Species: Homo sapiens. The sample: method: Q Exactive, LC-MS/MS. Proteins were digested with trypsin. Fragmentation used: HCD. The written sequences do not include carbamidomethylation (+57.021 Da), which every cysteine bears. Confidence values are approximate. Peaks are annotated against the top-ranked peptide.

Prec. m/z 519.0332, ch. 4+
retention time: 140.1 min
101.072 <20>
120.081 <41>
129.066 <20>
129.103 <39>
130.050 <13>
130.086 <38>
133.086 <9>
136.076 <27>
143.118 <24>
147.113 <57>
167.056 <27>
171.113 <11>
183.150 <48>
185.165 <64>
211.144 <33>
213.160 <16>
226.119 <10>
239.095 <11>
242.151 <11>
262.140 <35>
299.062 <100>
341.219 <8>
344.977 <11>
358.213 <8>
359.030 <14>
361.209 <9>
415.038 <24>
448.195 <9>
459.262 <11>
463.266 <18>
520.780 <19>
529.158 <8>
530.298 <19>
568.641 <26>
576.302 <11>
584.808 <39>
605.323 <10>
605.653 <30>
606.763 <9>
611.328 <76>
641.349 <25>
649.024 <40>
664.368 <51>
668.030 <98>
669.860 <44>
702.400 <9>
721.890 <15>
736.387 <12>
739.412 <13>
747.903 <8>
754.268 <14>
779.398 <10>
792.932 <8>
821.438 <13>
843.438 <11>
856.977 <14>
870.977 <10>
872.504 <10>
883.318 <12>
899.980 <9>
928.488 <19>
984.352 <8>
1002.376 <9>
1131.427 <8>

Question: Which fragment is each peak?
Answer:
mz,ion
668.030,y18+++
611.328,y16+++
147.113,y1
664.368,y6
120.081,immonium F
649.024,y17+++
129.103,y1-H2O
130.086,y1-NH3
262.140,y2
568.641,y15+++
129.066,b2
101.072,a2
530.298,y14+++
242.151,b3
779.398,y7
361.209,y3

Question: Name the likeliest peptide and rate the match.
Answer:
1. AGLQDGDRVLRIN[Deamidated]GVFVDK (strong, 95%)

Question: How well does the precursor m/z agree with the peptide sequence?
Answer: The error is +1.1 ppm relative to the theoretical m/z of 519.0326.

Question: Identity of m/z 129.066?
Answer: The peak at m/z 129.066 is the ion b2, which here means the first 2 residues (AG), charge 1+.

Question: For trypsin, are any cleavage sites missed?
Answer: Number missed: 2, directly after R8 and R11.

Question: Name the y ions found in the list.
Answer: y1, y2, y3, y6, y7, y14, y15, y16, y17 and y18.